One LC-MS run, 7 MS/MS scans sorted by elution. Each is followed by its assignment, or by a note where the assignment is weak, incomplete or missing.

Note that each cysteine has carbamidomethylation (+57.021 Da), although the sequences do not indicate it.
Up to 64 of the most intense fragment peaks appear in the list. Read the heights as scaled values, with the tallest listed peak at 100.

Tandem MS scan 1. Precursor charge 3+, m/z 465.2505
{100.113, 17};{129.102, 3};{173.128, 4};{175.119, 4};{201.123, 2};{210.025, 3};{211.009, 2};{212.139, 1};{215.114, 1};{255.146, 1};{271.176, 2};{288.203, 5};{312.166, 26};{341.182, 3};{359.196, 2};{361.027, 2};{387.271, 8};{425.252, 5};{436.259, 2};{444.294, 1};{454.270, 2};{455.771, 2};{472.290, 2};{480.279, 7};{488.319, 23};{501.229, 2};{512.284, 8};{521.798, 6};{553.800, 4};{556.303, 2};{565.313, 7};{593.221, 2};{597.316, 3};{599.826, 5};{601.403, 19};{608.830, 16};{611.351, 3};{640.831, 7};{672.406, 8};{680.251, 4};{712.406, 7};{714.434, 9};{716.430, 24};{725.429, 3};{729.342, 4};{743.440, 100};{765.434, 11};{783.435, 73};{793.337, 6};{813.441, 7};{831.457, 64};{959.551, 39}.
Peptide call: LSSM(ox)KDDLTVLR
Estimated confidence: very high
Share of listed intensity explained: 45% | Source protein: Betaine lipid synthase (BTA1, Q6DN05) | Position in protein: 24-35
Fragment annotation:
mz,ion
173.128,a2
175.119,y1
201.123,b2
271.176,y2-NH3
288.203,y2
387.271,y3
480.279,y8++
488.319,y4
521.798,y9-CH4SO++
553.800,y9++
565.313,y10-CH4SO++
597.316,y10++
601.403,y5
608.830,y11-CH4SO++
640.831,y11++
716.430,y6
729.342,b7-CH4SO
793.337,b7
813.441,y7-H2O
831.457,y7
959.551,y8

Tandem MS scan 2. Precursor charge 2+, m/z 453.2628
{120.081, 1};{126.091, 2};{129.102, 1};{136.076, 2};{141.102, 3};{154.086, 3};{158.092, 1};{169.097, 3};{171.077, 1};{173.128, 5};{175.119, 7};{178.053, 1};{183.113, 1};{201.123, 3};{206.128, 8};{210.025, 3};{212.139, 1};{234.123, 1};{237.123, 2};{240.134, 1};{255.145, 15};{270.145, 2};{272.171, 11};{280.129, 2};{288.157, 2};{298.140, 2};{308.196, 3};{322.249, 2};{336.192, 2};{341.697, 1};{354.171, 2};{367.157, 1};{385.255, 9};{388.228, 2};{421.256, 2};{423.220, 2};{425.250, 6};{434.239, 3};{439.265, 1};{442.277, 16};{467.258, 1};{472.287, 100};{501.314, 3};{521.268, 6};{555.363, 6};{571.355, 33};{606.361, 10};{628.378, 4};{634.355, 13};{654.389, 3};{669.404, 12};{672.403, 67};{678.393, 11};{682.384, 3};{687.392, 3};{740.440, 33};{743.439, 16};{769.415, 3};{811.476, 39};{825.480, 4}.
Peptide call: not identified

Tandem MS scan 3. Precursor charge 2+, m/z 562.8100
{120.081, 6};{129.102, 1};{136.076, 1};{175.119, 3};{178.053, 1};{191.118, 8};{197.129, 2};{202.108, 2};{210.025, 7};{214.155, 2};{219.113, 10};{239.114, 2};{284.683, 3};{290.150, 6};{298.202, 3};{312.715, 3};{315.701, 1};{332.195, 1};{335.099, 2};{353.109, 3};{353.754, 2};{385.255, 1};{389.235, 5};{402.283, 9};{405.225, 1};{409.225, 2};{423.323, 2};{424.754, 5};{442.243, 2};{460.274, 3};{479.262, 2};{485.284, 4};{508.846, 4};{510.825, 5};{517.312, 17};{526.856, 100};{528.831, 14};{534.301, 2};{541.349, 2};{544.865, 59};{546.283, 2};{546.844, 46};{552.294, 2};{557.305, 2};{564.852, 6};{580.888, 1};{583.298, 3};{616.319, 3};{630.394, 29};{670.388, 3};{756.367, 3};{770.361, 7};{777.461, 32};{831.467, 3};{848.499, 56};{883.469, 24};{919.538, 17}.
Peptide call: QLPGLHFAGGK
Estimated confidence: high
Share of listed intensity explained: 8% | Source protein: SAC domain-containing protein (CHLRE_09g388750v5, A0A2K3DDN4) | Position in protein: 203-213
Fragment annotation:
mz,ion
120.081,F immonium
129.102,y1-H2O
214.155,a2
332.195,y4
442.243,y9++
479.262,y5
616.319,y6
883.469,y9

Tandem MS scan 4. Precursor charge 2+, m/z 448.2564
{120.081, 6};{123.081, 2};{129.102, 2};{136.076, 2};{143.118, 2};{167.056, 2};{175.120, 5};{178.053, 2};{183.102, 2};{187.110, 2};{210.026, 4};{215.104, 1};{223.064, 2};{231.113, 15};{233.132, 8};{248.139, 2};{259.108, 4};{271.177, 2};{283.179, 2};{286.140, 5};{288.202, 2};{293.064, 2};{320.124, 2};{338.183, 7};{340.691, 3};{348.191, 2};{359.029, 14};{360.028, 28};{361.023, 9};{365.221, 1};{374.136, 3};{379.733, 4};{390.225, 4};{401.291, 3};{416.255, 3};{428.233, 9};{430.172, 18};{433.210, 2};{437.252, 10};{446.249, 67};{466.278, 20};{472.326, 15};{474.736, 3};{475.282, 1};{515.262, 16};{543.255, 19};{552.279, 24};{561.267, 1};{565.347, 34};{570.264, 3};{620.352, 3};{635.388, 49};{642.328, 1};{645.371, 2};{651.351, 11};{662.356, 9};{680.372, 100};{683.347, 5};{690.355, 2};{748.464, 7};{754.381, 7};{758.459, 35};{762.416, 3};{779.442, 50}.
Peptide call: M(ox)IYALLR
Estimated confidence: high
Share of listed intensity explained: 14% | Source protein: Uncharacterized protein (CHLRE_09g398700v5, A0A2K3DCZ6) | Position in protein: 1-7
Fragment annotation:
mz,ion
136.076,Y immonium
175.120,y1
233.132,a2
271.177,y2-NH3
288.202,y2
401.291,y3
472.326,y4
635.388,y5
748.464,y6

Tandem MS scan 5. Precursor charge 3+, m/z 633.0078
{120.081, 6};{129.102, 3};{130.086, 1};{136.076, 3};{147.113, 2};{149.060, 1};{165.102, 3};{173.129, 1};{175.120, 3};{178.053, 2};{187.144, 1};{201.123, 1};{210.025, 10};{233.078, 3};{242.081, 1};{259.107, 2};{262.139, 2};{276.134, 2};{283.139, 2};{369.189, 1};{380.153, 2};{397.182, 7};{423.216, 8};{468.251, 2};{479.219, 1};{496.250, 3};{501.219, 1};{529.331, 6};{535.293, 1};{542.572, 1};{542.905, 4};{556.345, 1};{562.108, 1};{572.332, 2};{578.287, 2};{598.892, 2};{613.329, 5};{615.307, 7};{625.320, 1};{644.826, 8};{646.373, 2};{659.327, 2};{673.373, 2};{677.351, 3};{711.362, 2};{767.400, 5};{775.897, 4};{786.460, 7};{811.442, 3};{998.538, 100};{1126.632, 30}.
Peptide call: FQPANNVKPDITHIFR
Estimated confidence: high
Share of listed intensity explained: 61% | Source protein: Ribophorin II (CHLRE_08g368450v5, A0A2K3DH22) | Position in protein: 180-195
Fragment annotation:
mz,ion
120.081,F immonium
175.120,y1
259.107,b2-NH3
276.134,b2
283.139,internal PAN
397.182,internal PANN
496.250,internal PANNV
572.332,y4
673.373,y5
786.460,y6
811.442,y14++
998.538,y8
1126.632,y9

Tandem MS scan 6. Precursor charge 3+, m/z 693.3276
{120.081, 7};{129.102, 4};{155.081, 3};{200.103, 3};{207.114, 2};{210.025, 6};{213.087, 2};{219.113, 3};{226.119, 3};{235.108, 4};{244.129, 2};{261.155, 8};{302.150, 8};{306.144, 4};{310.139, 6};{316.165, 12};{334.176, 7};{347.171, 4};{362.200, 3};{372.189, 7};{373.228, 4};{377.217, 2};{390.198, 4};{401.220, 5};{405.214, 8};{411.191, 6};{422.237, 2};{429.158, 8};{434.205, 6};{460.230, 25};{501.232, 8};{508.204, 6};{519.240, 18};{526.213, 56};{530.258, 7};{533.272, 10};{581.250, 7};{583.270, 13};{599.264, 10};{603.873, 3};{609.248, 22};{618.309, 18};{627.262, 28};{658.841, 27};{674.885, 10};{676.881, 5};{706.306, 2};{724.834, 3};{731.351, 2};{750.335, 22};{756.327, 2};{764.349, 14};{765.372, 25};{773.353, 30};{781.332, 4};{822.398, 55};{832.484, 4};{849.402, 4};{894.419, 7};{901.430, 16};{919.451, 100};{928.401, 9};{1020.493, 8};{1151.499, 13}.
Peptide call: VSFAQPPDTDTPGFVEENK
Estimated confidence: very high
Share of listed intensity explained: 71% | Source protein: 3-dehydrosphinganine reductase (CHLRE_17g702750v5, A0A2K3CP34) | Position in protein: 190-208
Fragment annotation:
mz,ion
120.081,F immonium
129.102,y1-H2O
155.081,internal PG
200.103,internal AQ
207.114,internal SF-CO
213.087,internal PD
219.113,internal FA
226.119,internal QP
235.108,internal SF
244.129,y2-NH3
261.155,y2
302.150,internal PGF
306.144,internal SFA
310.139,internal PPD
316.165,b3-H2O
334.176,b3
347.171,internal FAQ
372.189,y3-H2O
377.217,a4
390.198,y3
401.220,internal PGFV
405.214,b4
429.158,internal PDTD
434.205,internal SFAQ
460.230,y8++
501.232,y4-H2O
519.240,y4
526.213,internal PPDTD
530.258,internal PGFVE
533.272,b5
618.309,y5
627.262,internal PPDTDT
724.834,y13++
764.349,y14-H2O++
765.372,y6
773.353,y14++
822.398,y7
919.451,y8
1020.493,y9

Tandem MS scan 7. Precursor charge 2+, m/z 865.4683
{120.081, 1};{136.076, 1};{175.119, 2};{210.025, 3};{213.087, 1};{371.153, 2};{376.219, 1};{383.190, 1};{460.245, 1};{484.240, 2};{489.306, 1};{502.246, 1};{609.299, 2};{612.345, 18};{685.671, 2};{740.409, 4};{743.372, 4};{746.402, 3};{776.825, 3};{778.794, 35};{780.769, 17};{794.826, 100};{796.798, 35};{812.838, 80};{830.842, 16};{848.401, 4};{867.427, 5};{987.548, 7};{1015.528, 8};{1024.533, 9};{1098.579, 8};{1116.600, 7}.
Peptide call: SATELIQLQQELTGAK
Estimated confidence: high
Share of listed intensity explained: 6% | Source protein: Uncharacterized protein (CHLRE_12g525150v5, A0A2K3D4C3) | Position in protein: 96-111
Fragment annotation:
mz,ion
371.153,b4-H2O
376.219,y4
484.240,b5-H2O
489.306,y5
502.246,b5
746.402,y7
987.548,y9
1098.579,y10-NH3

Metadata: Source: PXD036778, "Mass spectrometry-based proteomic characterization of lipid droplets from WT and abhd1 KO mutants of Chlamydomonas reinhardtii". The origin of the sample is Chlamydomonas reinhardtii. Digestion protease: trypsin. Instrument | Q Exactive HF.